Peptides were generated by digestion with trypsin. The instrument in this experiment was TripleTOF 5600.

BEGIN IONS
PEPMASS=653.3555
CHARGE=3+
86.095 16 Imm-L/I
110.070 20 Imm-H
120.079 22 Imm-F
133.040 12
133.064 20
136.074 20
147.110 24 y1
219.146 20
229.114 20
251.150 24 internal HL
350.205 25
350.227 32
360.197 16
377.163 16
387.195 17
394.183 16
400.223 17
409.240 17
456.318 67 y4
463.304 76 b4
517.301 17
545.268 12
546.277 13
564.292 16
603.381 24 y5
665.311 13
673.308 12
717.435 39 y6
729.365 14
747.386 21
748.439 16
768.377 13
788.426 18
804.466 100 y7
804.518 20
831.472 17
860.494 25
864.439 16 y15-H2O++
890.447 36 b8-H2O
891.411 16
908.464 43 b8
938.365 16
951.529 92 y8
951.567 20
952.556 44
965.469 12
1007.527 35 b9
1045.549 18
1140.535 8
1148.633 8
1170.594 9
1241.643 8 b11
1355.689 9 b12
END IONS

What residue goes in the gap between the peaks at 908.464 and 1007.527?
The observed gap, 99.063, agrees with the residue mass of valine (V), 99.068.

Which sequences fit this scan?
LVHLPSC[Carbamidomethyl]TVFSNFPVIK
Chance of being right: 99%

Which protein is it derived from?
U3 small nucleolar RNA-associated protein 18 homolog (UTP18, Q9Y5J1), residues 501 to 517.

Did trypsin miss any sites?
There are none.